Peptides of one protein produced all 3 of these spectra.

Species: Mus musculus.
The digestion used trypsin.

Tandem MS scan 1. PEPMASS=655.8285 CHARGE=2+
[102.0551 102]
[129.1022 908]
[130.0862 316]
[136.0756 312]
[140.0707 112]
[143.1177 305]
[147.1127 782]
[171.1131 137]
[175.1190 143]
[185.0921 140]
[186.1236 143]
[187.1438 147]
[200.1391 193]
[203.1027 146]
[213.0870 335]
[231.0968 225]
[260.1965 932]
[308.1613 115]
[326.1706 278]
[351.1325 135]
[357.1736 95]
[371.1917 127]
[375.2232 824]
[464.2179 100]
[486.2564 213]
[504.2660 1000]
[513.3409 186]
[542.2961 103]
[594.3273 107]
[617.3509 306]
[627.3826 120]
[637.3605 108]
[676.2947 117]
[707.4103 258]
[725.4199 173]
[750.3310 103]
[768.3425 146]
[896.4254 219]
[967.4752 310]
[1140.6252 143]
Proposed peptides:
1) ETIAKC(triox)IEDLK: 0.90
Fragment matches:
a1	102.0551
y1-H2O	129.1022
y1-NH3	130.0862
y1	147.1127
int. AK	200.1391
a2	203.1027
b2-H2O	213.0870
b2	231.0968
y2	260.1965
b3-H2O	326.1706
int. AKC(triox)	351.1325
y3	375.2232
int. IAKC(triox)	464.2179
y4-H2O	486.2564
y4	504.2660
y5	617.3509
b6-H2O	676.2947
y6-H2O	750.3310
y6	768.3425
y8	967.4752

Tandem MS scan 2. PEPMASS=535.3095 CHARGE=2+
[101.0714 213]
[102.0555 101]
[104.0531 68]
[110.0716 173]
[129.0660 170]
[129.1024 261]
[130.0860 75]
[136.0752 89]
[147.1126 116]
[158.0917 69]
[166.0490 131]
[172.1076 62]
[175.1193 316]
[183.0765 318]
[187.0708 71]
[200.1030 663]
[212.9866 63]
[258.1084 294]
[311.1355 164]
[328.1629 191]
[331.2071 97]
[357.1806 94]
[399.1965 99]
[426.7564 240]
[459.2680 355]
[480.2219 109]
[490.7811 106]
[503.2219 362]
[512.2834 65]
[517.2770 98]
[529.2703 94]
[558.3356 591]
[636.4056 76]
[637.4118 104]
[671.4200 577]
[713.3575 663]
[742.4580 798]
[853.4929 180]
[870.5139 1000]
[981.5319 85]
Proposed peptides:
1) AQQALVQK(fo)R: 0.90
Fragment matches:
imm Q	101.0714
y1-NH3	158.0917
a2	172.1076
y1	175.1193
b2-NH3	183.0765
b2	200.1030
b3-NH3	311.1355
b3	328.1629
y2	331.2071
b4	399.1965
y3	459.2680
b5	512.2834
y4	558.3356
y5	671.4200
y6	742.4580
y7-NH3	853.4929
y7	870.5139

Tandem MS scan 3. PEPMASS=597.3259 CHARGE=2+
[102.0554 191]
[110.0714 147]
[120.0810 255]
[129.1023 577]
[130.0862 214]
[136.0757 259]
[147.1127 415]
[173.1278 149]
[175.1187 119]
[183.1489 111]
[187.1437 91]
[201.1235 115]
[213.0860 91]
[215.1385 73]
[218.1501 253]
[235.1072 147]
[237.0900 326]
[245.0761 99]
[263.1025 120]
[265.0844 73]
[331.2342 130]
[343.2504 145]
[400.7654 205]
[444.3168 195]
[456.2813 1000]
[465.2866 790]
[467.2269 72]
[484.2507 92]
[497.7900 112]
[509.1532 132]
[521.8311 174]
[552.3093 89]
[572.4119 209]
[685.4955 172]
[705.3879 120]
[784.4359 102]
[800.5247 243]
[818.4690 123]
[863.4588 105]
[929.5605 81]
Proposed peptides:
1) C(triox)IEDLKLLAK: 0.90
Fragment matches:
imm E	102.0554
y1-H2O	129.1023
y1-NH3	130.0862
y1	147.1127
y2-NH3	201.1235
y2	218.1501
a2	237.0900
int. ED	245.0761
b2	265.0844
y3	331.2342
y6²⁺	343.2504
y7²⁺	400.7654
y4	444.3168
y8-H2O²⁺	456.2813
y8²⁺	465.2866
b4	509.1532
y9²⁺	521.8311
y5	572.4119
y6	685.4955
y7	800.5247
y8	929.5605

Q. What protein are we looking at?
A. ATP synthase peripheral stalk subunit b, mitochondrial (Atp5pb, Q9CQQ7).

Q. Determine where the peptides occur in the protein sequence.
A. AQQALVQKR (155-163), ETIAKCIEDLK (234-244), CIEDLKLLAK (239-248).

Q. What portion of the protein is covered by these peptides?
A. Residues covered: 24; residues in the protein: 256; coverage: 9%.